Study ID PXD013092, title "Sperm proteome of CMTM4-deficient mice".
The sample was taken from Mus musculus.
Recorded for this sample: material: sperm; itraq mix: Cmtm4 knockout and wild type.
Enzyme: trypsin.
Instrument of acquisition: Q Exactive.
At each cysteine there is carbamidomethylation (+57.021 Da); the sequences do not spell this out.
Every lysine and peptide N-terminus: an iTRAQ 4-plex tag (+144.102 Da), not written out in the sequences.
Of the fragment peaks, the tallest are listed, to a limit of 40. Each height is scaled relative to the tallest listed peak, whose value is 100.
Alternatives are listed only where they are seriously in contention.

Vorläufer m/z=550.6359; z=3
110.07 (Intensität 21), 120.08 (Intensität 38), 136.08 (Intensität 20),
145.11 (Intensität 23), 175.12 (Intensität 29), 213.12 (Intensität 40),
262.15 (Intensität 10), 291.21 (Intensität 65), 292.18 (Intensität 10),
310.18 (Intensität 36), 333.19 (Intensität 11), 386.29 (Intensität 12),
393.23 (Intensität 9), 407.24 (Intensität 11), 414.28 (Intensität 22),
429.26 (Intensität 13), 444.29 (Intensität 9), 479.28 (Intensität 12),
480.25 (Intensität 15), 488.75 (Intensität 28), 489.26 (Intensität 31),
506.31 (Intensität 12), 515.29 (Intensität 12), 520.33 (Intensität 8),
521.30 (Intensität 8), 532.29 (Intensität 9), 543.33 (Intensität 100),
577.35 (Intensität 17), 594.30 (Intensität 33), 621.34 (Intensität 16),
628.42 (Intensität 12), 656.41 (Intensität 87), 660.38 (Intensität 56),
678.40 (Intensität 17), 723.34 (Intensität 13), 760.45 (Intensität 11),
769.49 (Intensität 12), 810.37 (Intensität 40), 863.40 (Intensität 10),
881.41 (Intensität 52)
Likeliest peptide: VGLELIASENFASR - 0.99
Chemical formula: C70[13C]3H120N19[15N]O23; Monoisotopic mass: 1648.8906 Da; Bond coverage: 11 of 13; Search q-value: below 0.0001; Protein's organism: Mus musculus; Neutral mass: 1648.886 Da; Residues the ladder does not order: V1-L3
Fragment matches: 175.12: y_1, 262.15: y_2, 333.19: y_3, 480.25: y_4, 594.30: y_5, 723.34: y_6, 810.37: y_7, 881.41: y_8, 414.28: b_3, 543.33: b_4, 656.41: b_5, 769.49: b_6, 863.40: y_8-H2O, 386.29: a_3, 628.42: a_5, 120.08: imm(F), 145.11: whole tag